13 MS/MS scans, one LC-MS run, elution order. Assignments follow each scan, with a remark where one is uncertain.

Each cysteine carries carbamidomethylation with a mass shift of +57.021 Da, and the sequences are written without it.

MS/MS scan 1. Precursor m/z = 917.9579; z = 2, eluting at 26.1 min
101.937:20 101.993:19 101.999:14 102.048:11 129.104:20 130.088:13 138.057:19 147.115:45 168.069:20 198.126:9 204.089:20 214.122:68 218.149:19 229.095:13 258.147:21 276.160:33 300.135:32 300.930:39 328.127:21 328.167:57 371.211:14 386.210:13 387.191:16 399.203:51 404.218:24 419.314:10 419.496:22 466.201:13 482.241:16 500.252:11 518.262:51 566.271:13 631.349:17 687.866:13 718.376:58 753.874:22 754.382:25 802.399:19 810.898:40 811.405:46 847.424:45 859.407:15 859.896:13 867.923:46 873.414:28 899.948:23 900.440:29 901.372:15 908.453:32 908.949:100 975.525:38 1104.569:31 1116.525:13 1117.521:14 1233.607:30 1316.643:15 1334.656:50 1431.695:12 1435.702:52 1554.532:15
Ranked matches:
- VNNATTEEKESLNQEK isolated at M+1 99%
Calculated monoisotopic mass: 1832.8752 Da
Matched intensity: 73%
Backbone bonds with an ion: 15 of 15
Order taken from the database: none
Assigned peaks:
precursor-NH3(2+)	908.95
b2	214.12
y6	718.38
b3	328.17
y12	1435.70
b4	399.20
y4	518.26
y11	1334.66
y14(2+) isotope	811.41
y15(2+)	867.92
y7	847.42
y1	147.12
y14(2+)	810.90
y8	975.53
y2	276.16
precursor-H2O(2+)	908.45
internal NNA	300.14
y9	1104.57
y10	1233.61
y13(2+) isotope	754.38
y3	404.22
y13(2+)	753.87
y2-H2O	258.15
y1-H2O	129.10
y14-NH3(2+)	802.40
y5	631.35
y3-NH3	387.19
b5-H2O	482.24
y15-NH3(2+)	859.41
b12	1316.64
b10 isotope	1117.52
y3-H2O	386.21
b10	1116.53
internal NN	229.10
y1-NH3	130.09
b5	500.25

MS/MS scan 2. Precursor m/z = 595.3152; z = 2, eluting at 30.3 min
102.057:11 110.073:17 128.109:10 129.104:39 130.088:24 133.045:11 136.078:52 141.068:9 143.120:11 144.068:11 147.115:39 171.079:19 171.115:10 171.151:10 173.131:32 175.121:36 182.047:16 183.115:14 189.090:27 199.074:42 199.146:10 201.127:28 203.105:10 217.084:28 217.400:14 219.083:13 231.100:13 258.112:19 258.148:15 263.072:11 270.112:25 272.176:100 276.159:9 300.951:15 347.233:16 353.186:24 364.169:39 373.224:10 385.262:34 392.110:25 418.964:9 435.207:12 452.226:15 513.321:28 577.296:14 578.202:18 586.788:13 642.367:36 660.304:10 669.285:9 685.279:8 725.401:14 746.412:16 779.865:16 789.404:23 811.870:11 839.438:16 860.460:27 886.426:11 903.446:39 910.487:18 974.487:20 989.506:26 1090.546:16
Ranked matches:
- VTENGNDITVK 99%
Calculated monoisotopic mass: 1188.5986 Da
Error: +14.5 ppm
Matched intensity: 22%
Backbone bonds with an ion: 6 of 10
Order taken from the database: G5-I8, T9-V10
Assigned peaks:
y1-H2O	129.10
y1	147.12
a2	173.13
b2	201.13
y8	860.46
y9	989.51
y1-NH3	130.09
y3	347.23
y7	746.41
y10	1090.55
b2-H2O	183.12
imm(E)	102.06

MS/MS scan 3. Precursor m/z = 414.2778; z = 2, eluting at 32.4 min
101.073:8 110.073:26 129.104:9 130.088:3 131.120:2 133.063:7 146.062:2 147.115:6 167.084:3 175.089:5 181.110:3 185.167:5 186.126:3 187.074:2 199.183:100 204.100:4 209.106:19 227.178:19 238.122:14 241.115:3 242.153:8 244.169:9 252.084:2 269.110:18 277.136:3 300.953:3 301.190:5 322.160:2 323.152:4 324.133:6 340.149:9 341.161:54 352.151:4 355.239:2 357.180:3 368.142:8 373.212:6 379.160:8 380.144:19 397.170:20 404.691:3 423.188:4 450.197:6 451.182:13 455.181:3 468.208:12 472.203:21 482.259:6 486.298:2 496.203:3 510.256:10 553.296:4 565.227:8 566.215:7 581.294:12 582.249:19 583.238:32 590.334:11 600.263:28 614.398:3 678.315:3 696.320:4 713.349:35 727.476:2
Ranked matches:
- VLKLPEK isolated at M+1 80%
Assigned peaks:
y1-H2O	129.10
y3	373.21
y1	147.12
a2	185.17
y1-NH3	130.09
y5	614.40
y4	486.30
y6-H2O(2+)	355.24
y6	727.48

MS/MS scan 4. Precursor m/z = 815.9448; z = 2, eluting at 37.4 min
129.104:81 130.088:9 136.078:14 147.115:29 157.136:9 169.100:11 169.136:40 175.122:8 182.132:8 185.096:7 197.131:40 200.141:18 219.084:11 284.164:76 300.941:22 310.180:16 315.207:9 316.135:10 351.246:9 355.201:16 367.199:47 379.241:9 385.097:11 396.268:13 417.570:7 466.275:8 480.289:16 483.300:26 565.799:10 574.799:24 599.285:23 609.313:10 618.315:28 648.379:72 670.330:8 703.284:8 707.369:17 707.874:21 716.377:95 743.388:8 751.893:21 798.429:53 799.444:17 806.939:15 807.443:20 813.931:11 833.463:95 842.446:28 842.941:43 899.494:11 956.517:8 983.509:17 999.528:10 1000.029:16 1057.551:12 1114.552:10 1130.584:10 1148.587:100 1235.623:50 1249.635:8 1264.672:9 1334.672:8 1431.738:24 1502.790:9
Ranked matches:
- KAPVSPW[Dioxidation]GQPALGYK 90%
Calculated monoisotopic mass: 1629.8515 Da
Error: +14.4 ppm
Matched intensity: 78%
Backbone bonds with an ion: 10 of 14
Order taken from the database: P3-V4, P6-W7, G8-Q9, P10-A11
Assigned peaks:
y10	1148.59
y13(2+)	716.38
y8	833.46
y1-H2O	129.10
internal PVS	284.16
y6	648.38
b7	798.43
y11	1235.62
y3	367.20
internal PV	197.13
internal PV-CO	169.14
y1	147.12
y11(2+)	618.32
b5	483.30
y13	1431.74
y10(2+)	574.80
y14(2+)	751.89
y13-H2O(2+) isotope	707.87
precursor-H2O(2+) isotope	807.44
b2	200.14
y13-H2O(2+)	707.37
b9	983.51
y2	310.18
y4	480.29
internal APVS	355.20
precursor-H2O(2+)	806.94
imm(Y)	136.08
b4	396.27
internal AP	169.10
y11-H2O(2+)	609.31
internal PW[Dioxidation]	316.14
y14	1502.79
b4-NH3	379.24
y1-NH3	130.09
b12	1264.67
b2-H2O	182.13
b5-NH3	466.28
y14-NH3(2+)	743.39
internal SP	185.10

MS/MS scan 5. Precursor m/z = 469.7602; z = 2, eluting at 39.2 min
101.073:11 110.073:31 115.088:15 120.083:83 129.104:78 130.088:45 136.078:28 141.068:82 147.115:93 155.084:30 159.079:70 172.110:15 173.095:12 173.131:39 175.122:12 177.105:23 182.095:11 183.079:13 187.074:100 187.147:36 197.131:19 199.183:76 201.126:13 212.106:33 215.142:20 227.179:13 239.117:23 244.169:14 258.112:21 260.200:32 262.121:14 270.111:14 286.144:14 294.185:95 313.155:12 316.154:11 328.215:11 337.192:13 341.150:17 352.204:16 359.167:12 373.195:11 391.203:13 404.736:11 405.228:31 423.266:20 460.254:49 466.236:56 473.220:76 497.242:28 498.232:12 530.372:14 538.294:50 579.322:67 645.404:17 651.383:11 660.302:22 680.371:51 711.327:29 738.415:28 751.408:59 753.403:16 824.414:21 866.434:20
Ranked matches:
- QASIDYLK isolated at M+1 99%
Calculated monoisotopic mass: 936.4916 Da
Matched intensity: 29%
Backbone bonds with an ion: 7 of 7
Order taken from the database: none
Assigned peaks:
y1	147.12
y1-H2O	129.10
y4	538.29
precursor-H2O(2+)	460.25
y1-NH3	130.09
y2	260.20
y7(2+)	405.23
b5-H2O	497.24
y6	738.42
imm(Y)	136.08
b6-H2O	660.30
y3	423.27
a2	172.11
b3-NH3	270.11
b2-NH3	183.08
internal SID	316.15
y5	651.38
b2-H2O	182.10
a1	101.07

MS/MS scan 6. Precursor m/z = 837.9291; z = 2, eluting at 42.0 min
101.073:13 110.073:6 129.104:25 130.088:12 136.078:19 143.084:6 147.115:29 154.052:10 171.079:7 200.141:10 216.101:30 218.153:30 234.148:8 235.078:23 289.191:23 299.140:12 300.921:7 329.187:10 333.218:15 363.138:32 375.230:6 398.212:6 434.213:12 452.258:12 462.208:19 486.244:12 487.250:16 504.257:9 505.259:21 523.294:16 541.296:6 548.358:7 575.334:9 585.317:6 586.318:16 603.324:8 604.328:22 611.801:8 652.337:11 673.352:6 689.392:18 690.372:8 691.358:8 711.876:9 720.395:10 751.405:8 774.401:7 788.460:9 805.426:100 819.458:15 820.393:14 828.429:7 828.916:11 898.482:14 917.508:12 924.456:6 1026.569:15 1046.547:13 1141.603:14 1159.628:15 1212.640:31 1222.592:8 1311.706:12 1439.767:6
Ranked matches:
- SM[Oxidation]QVADKFVEAYAAK isolated at M+1 99%
Calculated monoisotopic mass: 1672.8131 Da
Matched intensity: 60%
Backbone bonds with an ion: 13 of 14
Order taken from the database: S1-M2
Assigned peaks:
precursor-CH4SO(2+)	805.43
b3	363.14
y11	1212.64
y2	218.15
y1	147.12
y1-H2O	129.10
b2	235.08
y3	289.19
imm(Y)	136.08
b4	462.21
y5	523.29
y9	1026.57
y8	898.48
y10	1141.60
imm(Q)	101.07
y1-NH3	130.09
b3-CH4SO	299.14
y12	1311.71
y4	452.26
a4	434.21
y6	652.34
precursor-NH3(2+)	828.92
y13(2+)	720.40
y2-H2O	200.14
y13-NH3(2+)	711.88
b11(2+)	611.80
y7	751.41
b11	1222.59
b2-CH4SO	171.08
y13	1439.77

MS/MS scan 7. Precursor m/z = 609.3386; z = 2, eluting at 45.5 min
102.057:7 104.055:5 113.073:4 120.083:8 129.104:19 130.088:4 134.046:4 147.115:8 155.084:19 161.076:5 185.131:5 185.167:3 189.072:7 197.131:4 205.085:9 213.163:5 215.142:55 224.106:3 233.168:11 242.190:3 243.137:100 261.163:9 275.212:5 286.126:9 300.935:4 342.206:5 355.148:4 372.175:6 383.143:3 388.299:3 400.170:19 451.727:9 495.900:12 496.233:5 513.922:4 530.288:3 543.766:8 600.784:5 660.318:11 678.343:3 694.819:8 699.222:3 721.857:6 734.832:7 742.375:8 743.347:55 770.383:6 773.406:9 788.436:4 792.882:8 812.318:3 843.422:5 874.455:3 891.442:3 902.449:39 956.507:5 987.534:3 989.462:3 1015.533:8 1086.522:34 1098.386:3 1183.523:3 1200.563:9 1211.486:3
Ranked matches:
- IFLTPDHFAR isolated at M+1 45%
Assigned peaks:
a2	233.17
b2	261.16
y6	742.38
imm(F)	120.08
y8	956.51
y7	843.42
y4	530.29

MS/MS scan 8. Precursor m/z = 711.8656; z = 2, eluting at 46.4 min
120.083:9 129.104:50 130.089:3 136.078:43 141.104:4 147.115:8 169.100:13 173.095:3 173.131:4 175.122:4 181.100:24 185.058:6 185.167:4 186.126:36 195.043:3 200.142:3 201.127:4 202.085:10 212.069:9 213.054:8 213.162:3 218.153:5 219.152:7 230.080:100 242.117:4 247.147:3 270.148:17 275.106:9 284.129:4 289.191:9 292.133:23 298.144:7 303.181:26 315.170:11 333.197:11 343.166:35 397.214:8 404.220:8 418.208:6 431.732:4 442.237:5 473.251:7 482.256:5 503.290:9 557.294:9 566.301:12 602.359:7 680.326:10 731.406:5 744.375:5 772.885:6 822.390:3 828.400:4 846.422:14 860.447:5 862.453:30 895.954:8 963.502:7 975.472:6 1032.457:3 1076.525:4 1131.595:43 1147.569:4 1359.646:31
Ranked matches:
- YQPATPSFLN[Deamidated]AGR 99%
Calculated monoisotopic mass: 1421.6939 Da
Error: +16.0 ppm
Matched intensity: 32%
Backbone bonds with an ion: 6 of 12
Order taken from the database: Y1-Q2, P3-A4, P6-L9, A11-G12
Assigned peaks:
imm(Y)	136.08
y11	1131.60
y8	862.45
y3	303.18
b2	292.13
internal PAT	270.15
y11(2+)	566.30
b2-NH3	275.11
imm(F)	120.08
y11-H2O(2+)	557.29
y9	963.50
y9-H2O(2+)	473.25
y4	418.21
y9(2+)	482.26
y8(2+)	431.73
y1	175.12

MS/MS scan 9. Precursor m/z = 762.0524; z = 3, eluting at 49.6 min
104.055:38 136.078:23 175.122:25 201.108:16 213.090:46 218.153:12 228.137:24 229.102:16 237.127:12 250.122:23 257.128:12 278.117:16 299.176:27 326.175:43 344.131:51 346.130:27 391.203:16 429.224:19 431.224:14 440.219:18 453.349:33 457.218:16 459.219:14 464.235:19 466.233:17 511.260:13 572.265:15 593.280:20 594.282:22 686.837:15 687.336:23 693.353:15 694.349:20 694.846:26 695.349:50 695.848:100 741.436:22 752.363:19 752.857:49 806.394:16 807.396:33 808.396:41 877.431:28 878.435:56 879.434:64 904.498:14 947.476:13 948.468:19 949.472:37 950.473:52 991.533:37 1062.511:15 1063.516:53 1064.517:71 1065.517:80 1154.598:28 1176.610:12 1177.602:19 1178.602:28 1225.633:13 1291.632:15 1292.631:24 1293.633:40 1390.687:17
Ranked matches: no peptide assigned

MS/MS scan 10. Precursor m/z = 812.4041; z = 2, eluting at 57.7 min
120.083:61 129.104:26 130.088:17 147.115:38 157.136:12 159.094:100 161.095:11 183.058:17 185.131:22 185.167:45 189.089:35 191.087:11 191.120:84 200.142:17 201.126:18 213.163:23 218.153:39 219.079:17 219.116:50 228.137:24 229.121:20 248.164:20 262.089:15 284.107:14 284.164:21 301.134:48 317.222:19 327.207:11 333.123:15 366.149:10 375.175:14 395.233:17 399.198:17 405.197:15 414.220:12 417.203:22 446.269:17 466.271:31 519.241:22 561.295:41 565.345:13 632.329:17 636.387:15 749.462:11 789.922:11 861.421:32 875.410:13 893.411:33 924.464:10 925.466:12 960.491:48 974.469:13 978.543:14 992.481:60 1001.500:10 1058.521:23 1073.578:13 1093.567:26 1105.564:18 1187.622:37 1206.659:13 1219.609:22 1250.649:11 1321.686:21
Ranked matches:
- AFWNIVNW[Dioxidation]DEVAK 85%
Calculated monoisotopic mass: 1622.7729 Da
Error: +12.8 ppm
Matched intensity: 60%
Backbone bonds with an ion: 10 of 12
Order taken from the database: A1-F2, N7-W8
Assigned peaks:
imm(W)	159.09
a2	191.12
imm(F)	120.08
y8	992.48
b2	219.12
internal WN	301.13
internal IV-CO	185.17
y5	561.30
y2	218.15
y1	147.12
y7	893.41
y1-H2O	129.10
internal NI	228.14
internal IV	213.16
y10	1219.61
b4	519.24
internal EV	229.12
y3	317.22
y9	1105.56
y2-NH3	201.13
y4	446.27
y1-NH3	130.09
b5	632.33
y2-H2O	200.14
internal NW[Dioxidation]	333.12
b3	405.20
y8-H2O	974.47
y7-H2O	875.41
internal WNI	414.22
internal NIV	327.21

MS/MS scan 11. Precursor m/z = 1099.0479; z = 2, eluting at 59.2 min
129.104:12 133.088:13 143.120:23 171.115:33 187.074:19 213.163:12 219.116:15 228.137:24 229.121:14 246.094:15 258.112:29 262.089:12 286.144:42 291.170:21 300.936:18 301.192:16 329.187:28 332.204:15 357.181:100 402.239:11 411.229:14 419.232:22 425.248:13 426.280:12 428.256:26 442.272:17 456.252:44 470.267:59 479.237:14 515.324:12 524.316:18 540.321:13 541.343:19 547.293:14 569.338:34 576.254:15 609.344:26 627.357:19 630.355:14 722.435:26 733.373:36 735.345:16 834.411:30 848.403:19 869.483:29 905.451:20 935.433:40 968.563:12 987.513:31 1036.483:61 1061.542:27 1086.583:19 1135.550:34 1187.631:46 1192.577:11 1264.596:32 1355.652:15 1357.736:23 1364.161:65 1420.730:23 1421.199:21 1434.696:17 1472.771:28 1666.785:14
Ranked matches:
- FAIM[Oxidation]NMDGLTVDEIDLTGPK isolated at M+1 95%
Calculated monoisotopic mass: 2195.0490 Da
Matched intensity: 17%
Backbone bonds with an ion: 12 of 19
Order taken from the database: F1-A2, N5-M6, G8-L9, D12-I14, G18-K20
Assigned peaks:
y11	1187.63
y9	987.51
y14	1472.77
y13	1357.74
y10	1086.58
y3	301.19
b3	332.20
b5-NH3	576.25
b2	219.12
b4	479.24
y6	630.36
y1-H2O	129.10
y5	515.32
y4	402.24

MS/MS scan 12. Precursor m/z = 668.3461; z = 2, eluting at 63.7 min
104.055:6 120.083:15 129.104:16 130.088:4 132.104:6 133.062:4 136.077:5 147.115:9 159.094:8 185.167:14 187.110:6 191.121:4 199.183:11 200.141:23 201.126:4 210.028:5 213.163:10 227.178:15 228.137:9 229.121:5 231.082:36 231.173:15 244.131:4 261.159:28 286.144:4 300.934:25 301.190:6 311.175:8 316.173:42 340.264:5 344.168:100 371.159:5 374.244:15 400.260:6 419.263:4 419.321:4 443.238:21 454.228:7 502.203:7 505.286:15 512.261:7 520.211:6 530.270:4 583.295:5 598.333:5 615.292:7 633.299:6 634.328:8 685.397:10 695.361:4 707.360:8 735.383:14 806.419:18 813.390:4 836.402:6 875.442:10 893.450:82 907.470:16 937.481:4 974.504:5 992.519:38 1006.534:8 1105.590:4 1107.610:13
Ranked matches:
- [Formyl]-MALVSATEMLNK 85%
Calculated monoisotopic mass: 1334.6574 Da
Error: +15.1 ppm
Matched intensity: 67%
Backbone bonds with an ion: 10 of 11
Order taken from the database: M1-A2
Assigned peaks:
b3	344.17
y8	893.45
a3	316.17
y9	992.52
b2	231.08
y2	261.16
internal LN-CO	200.14
b4	443.24
y7	806.42
y1-H2O	129.10
y4	505.29
y3	374.24
y6	735.38
internal LV-CO	185.17
internal LV	213.16
y8-H2O	875.44
internal LN	228.14
y1	147.12
y5	634.33
b5-H2O	512.26
imm(M)	104.06
internal VS	187.11
b6-H2O	583.30
y9-H2O	974.50
y2-NH3	244.13
y1-NH3	130.09
b5	530.27
b8-H2O	813.39

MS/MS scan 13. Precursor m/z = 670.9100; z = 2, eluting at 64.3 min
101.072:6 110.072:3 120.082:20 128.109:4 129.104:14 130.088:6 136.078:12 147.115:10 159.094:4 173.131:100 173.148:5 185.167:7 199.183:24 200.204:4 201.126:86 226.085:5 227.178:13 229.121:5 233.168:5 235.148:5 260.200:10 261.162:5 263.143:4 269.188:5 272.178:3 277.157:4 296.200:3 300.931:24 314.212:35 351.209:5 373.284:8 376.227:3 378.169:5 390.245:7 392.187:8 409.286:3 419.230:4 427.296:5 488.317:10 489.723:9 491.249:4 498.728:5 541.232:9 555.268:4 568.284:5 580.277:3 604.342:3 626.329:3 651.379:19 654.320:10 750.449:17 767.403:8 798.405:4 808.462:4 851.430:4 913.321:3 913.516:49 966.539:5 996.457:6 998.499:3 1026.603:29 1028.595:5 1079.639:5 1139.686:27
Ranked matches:
- TVILYVYDILK isolated at M+1 99%
Calculated monoisotopic mass: 1338.7799 Da
Matched intensity: 71%
Backbone bonds with an ion: 9 of 10
Order taken from the database: T1-V2
Assigned peaks:
a2	173.13
b2	201.13
y7	913.52
b3	314.21
y8	1026.60
y9	1139.69
internal IL-CO	199.18
y5	651.38
y6	750.45
y1-H2O	129.10
internal IL	227.18
imm(Y)	136.08
y1	147.12
y2	260.20
y4	488.32
y3	373.28
internal YDI	392.19
internal ILY	390.25
y1-NH3	130.09
b4	427.30
internal YV-CO	235.15
internal DI	229.12
internal VYD	378.17
internal LY	277.16
internal YV	263.14
b4-H2O	409.29
b3-H2O	296.20
internal LYV	376.23

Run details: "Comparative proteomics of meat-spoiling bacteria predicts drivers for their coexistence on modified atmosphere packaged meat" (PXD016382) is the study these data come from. Sample conditions: material: bacterial cells; medium: meat simulation medium; time: exponential growth phase. The digest was prepared with trypsin. Fragment spectra were generated by HCD and measured on Q Exactive HF-X.